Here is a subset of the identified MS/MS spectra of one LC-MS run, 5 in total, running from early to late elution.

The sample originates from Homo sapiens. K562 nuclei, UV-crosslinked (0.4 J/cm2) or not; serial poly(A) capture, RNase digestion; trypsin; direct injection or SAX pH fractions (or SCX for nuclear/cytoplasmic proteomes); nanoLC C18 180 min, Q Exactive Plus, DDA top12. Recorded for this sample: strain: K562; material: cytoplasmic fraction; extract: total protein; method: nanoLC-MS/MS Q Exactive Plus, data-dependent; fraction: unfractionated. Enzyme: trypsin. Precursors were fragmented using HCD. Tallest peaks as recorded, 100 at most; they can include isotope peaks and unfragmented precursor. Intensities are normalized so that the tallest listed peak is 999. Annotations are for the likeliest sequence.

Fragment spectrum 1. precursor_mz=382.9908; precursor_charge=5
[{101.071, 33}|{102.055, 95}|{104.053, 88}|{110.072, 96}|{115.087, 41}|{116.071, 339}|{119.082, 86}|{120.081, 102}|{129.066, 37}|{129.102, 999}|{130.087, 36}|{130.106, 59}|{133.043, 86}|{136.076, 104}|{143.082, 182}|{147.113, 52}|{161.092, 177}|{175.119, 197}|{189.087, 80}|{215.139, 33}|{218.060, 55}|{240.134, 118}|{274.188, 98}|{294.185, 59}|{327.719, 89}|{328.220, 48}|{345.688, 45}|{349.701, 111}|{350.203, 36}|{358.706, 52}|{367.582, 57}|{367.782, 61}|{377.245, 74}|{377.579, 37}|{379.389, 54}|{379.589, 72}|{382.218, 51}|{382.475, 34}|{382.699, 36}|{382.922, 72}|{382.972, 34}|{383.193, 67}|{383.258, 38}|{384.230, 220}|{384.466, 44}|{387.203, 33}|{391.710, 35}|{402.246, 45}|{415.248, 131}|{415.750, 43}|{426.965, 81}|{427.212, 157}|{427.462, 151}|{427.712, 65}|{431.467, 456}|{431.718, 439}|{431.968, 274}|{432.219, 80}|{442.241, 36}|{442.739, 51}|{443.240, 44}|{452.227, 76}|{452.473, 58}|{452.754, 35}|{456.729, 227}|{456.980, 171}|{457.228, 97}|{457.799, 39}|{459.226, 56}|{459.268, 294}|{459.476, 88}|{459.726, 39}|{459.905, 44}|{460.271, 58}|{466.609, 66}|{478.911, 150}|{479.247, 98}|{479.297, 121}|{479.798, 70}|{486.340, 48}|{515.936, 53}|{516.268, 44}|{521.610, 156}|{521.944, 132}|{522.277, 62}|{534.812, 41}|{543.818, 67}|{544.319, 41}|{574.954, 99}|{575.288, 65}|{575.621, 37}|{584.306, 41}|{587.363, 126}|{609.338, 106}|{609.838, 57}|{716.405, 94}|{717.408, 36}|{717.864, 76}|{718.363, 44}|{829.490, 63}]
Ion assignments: 101.071 = imm Q, 102.055 = imm E, 104.053 = imm M, 133.043 = imm C(cam), 161.092 = a2, 175.119 = y1, 189.087 = b2, 274.188 = y2, 294.185 = y5++, 349.701 = y6-H2O++, 350.203 = y6-H2O++ isotope, 358.706 = y6++, 379.389 = precursor-H2O^5, 379.589 = precursor-NH3^5, 402.246 = y3, 415.248 = y7++, 415.750 = y7++ isotope, 442.241 = y4-NH3, 459.268 = y4, 459.905 = y11+++, 478.911 = y12+++, 479.247 = y12+++ isotope, 479.297 = y8++, 479.798 = y8++ isotope, 521.610 = y13+++, 521.944 = y13+++ isotope, 522.277 = y13+++ 2nd isotope, 534.812 = y9-H2O++, 543.818 = y9++, 544.319 = y9++ isotope, 574.954 = y14+++, 575.288 = y14+++ isotope, 575.621 = y14+++ 2nd isotope, 587.363 = y5, 609.338 = y10++, 609.838 = y10++ isotope, 716.405 = y6, 717.408 = y6 isotope, 717.864 = y12++, 718.363 = y12++ isotope, 829.490 = y7
Peptide matches:
1) STC[+57.0215]KGC[+57.0215]MEKIEKGQVR - 0.99

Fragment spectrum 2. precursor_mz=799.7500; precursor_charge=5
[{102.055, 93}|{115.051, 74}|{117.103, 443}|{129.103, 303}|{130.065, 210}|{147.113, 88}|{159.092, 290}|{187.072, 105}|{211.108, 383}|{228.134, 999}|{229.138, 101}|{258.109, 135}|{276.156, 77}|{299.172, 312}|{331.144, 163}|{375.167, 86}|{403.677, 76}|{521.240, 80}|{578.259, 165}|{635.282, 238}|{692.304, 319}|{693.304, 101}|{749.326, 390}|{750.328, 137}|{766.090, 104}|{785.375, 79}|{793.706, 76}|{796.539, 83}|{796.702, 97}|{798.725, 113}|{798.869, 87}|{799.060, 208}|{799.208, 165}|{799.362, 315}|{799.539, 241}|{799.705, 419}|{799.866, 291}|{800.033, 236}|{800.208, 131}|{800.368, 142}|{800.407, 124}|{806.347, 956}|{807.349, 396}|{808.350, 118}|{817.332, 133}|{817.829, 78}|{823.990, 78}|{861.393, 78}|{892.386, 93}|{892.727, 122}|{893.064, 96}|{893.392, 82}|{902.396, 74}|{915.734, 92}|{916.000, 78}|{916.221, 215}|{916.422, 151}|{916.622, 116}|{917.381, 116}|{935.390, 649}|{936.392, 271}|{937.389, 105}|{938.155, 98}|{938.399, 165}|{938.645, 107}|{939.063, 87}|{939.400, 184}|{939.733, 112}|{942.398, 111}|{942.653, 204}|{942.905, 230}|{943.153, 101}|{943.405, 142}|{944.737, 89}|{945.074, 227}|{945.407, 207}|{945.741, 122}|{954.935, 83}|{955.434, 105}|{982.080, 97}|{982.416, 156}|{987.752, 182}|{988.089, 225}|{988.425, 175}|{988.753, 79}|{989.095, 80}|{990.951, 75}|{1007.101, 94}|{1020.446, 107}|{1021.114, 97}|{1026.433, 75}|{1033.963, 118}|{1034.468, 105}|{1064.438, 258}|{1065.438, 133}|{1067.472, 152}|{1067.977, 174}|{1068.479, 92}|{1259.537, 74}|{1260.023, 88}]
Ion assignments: 102.055 = imm E, 115.051 = internal-GG, 129.103 = y1-H2O, 147.113 = y1, 159.092 = imm W, 187.072 = internal-EG, 211.108 = b2-NH3, 228.134 = b2, 229.138 = b2 isotope, 276.156 = y2, 299.172 = b3, 331.144 = internal-QAM, 375.167 = y9++, 403.677 = y10++, 521.240 = y5, 578.259 = y6, 635.282 = y7, 692.304 = y8, 693.304 = y8 isotope, 749.326 = y9, 750.328 = y9 isotope, 806.347 = y10, 807.349 = y10 isotope, 808.350 = y10 2nd isotope, 817.332 = y17++, 817.829 = y17++ isotope, 935.390 = y11, 936.392 = y11 isotope, 937.389 = y11 2nd isotope, 1020.446 = b26+++, 1064.438 = y12, 1065.438 = y12 isotope, 1260.023 = y24++
Peptide matches:
1) VQAMQISSEKEEDDNEKRQDPGDNWEEGGGGGGGMEK isolated at M+1 - 0.85

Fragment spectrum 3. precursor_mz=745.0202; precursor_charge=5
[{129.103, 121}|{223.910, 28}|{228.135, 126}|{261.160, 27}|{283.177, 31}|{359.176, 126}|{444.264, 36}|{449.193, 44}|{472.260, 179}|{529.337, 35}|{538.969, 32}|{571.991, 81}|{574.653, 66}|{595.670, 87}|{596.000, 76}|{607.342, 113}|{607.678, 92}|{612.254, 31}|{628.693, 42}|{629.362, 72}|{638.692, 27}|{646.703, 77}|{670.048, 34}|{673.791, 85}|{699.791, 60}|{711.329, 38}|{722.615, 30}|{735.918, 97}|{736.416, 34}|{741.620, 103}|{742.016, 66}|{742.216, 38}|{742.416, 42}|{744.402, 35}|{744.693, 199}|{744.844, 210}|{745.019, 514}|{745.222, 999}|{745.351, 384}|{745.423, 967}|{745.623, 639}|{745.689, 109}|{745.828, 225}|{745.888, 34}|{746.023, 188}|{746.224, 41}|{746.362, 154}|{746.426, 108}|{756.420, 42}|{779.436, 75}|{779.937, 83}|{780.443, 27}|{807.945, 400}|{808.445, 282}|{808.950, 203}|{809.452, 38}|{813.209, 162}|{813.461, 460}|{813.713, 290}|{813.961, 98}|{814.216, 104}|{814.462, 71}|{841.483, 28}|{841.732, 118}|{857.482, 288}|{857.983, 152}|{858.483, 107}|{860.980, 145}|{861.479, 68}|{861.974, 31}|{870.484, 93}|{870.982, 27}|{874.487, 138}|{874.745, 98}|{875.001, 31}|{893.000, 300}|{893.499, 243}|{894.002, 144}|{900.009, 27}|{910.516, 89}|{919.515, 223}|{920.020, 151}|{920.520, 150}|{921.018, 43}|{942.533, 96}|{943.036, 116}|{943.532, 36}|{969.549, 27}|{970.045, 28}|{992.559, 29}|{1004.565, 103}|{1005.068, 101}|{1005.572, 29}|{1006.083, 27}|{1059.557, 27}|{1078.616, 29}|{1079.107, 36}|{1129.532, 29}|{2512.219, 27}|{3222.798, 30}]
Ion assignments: 129.103 = y1-H2O, 228.135 = b3, 359.176 = b4, 444.264 = a5, 472.260 = b5, 529.337 = y5, 538.969 = y17+++, 571.991 = y18+++, 595.670 = y19+++, 596.000 = y19+++ isotope, 628.693 = y20+++, 670.048 = b20+++, 735.918 = y15++, 736.416 = y15++ isotope, 741.620 = precursor-NH3^5, 745.019 = precursor^5, 745.222 = precursor^5 isotope, 745.423 = precursor^5 2nd isotope, 745.623 = precursor^5 3rd isotope, 779.436 = y16++, 779.937 = y16++ isotope, 780.443 = y16++ 2nd isotope, 807.945 = y17++, 808.445 = y17++ isotope, 808.950 = y17++ 2nd isotope, 809.452 = y17++ 3rd isotope, 857.482 = y18++, 857.983 = y18++ isotope, 858.483 = y18++ 2nd isotope, 860.980 = b17-H2O++, 861.479 = b17-H2O++ isotope, 861.974 = b17-H2O++ 2nd isotope, 893.000 = y19++, 893.499 = y19++ isotope, 894.002 = y19++ 2nd isotope, 910.516 = b18-H2O++, 919.515 = b18++, 920.020 = b18++ isotope, 920.520 = b18++ 2nd isotope, 921.018 = b18++ 3rd isotope, 942.533 = y20++, 943.036 = y20++ isotope, 943.532 = y20++ 2nd isotope, 1004.565 = b20++, 1005.068 = b20++ isotope, 1005.572 = b20++ 2nd isotope
Peptide matches:
1) GGIMLPEKSQGKVLQATVVAVGSGSKGKGGEIQPVSVK - 0.90

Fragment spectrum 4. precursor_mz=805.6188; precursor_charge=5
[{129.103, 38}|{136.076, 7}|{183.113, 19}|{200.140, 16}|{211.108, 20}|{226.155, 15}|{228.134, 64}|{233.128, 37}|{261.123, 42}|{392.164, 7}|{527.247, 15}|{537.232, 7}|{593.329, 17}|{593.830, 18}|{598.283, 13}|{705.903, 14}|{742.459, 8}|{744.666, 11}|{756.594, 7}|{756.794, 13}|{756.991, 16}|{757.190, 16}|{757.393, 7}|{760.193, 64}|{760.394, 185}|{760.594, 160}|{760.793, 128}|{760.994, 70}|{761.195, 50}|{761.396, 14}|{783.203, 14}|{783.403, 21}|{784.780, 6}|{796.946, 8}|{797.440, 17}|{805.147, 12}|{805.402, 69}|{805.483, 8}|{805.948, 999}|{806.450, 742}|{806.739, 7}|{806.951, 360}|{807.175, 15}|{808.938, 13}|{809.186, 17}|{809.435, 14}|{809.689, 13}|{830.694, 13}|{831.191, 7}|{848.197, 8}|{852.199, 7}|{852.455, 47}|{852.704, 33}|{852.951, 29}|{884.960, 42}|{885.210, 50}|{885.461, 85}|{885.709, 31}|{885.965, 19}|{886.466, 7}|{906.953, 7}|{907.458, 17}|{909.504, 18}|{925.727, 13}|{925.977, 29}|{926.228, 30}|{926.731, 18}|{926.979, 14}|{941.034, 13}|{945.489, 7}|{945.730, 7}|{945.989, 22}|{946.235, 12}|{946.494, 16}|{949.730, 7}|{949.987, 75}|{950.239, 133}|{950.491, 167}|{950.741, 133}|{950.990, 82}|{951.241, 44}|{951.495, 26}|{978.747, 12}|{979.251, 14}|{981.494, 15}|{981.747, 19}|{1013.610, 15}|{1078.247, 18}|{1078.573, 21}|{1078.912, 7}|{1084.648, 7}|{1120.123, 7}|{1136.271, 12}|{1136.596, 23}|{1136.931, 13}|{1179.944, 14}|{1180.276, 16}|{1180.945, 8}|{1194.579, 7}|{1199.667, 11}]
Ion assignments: 129.103 = y1-H2O, 136.076 = imm Y, 200.140 = a2, 211.108 = b2-NH3, 228.134 = b2, 593.329 = y10++, 593.830 = y10++ isotope, 705.903 = y12++, 760.193 = y32^5, 760.394 = y32^5 isotope, 760.594 = y32^5 2nd isotope, 760.793 = y32^5 3rd isotope
Peptide matches:
1) INPYMSSPC[+57.0215]HIEMILTEKEQIVPKPEEEVAQKKK - 0.90

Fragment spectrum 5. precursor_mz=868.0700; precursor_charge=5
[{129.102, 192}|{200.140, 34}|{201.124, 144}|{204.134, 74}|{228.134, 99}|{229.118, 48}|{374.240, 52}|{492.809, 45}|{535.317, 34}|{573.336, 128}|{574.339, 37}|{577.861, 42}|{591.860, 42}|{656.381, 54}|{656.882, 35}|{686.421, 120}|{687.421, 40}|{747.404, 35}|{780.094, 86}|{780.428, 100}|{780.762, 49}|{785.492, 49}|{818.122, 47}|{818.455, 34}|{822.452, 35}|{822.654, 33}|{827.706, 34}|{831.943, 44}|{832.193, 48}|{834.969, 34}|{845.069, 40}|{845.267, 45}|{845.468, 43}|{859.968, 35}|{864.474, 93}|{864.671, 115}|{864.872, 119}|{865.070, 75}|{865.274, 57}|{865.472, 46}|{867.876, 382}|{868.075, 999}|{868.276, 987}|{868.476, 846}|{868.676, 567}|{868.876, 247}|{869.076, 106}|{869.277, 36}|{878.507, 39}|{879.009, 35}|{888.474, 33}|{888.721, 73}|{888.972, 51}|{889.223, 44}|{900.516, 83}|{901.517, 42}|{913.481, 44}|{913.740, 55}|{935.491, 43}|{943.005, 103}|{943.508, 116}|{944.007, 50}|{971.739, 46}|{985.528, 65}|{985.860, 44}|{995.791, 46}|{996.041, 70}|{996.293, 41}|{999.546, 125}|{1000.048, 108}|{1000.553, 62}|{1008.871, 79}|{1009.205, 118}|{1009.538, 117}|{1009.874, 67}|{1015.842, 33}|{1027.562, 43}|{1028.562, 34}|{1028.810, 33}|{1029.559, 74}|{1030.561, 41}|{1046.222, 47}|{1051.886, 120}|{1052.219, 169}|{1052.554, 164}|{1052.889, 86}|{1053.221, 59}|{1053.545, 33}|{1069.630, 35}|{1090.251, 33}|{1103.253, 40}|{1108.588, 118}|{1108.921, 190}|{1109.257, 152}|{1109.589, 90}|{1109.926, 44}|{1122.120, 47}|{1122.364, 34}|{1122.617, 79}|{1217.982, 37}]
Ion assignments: 129.102 = y1-H2O, 200.140 = internal-LN-CO, 201.124 = a2, 204.134 = y2, 228.134 = internal-LN, 229.118 = b2, 374.240 = y4, 535.317 = b10++, 573.336 = y6, 574.339 = y6 isotope, 591.860 = b11++, 656.381 = b12++, 656.882 = b12++ isotope, 686.421 = y7, 687.421 = y7 isotope, 785.492 = y8, 818.122 = b22+++, 818.455 = b22+++ isotope, 822.452 = y38^5, 822.654 = y38^5 isotope, 834.969 = y16++, 845.069 = y39^5, 845.267 = y39^5 isotope, 845.468 = y39^5 2nd isotope, 864.474 = precursor-H2O^5, 864.671 = precursor-NH3^5, 864.872 = precursor-NH3^5 isotope, 865.070 = precursor-NH3^5 2nd isotope, 865.274 = precursor-NH3^5 3rd isotope, 868.075 = precursor^5, 868.276 = precursor^5 isotope, 868.476 = precursor^5 2nd isotope, 868.676 = precursor^5 3rd isotope, 900.516 = y9, 901.517 = y9 isotope, 943.005 = y18++, 943.508 = y18++ isotope, 944.007 = y18++ 2nd isotope, 985.528 = y27+++, 985.860 = y27+++ isotope, 999.546 = y19++, 1000.048 = y19++ isotope, 1000.553 = y19++ 2nd isotope, 1027.562 = b28+++, 1029.559 = y10, 1030.561 = y10 isotope, 1069.630 = b10
Peptide matches:
1) DIKKILDSVGIEADDDRLN[+0.9840]KVISELNGKNIEDVIAQGIGK - 0.95